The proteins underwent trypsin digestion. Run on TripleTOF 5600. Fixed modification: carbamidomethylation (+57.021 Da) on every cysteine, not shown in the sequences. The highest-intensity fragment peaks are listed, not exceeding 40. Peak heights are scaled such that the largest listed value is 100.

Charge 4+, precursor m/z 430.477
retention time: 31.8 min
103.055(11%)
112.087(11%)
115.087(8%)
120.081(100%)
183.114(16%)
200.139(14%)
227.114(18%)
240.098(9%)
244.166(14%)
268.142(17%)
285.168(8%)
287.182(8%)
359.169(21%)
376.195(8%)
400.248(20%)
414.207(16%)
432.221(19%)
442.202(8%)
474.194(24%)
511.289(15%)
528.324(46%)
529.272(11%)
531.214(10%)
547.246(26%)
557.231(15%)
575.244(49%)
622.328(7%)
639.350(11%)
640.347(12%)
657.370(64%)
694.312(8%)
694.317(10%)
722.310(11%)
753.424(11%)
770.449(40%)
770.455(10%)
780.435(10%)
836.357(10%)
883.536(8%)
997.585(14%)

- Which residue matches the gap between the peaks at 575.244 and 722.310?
  The two peaks differ by 147.066; this matches phenylalanine (F), residue mass 147.068.

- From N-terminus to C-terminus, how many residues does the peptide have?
  Peptide length = 14 residues.

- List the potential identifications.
  DSRDTFNLLEQRPK
Posterior probability: 99%
Other possibilities: none found

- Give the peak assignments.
    120.081 imm. F
  657.370 y5
  575.244 b5
  528.324 y4
  547.246 a5
  474.194 b4
  359.169 b3
  414.207 internal EQR
  557.231 b5-H2O
  997.585 y8
  244.166 y2
  640.347 y5-NH3
  722.310 b6
  112.087 imm. R-NH3
  639.350 y5-H2O
  753.424 y6-NH3
  694.317 a6
  770.455 y6
  836.357 b7
  285.168 internal QR
  883.536 y7

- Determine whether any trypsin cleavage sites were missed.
  The enzyme failed to cut after R3, giving a count of 1.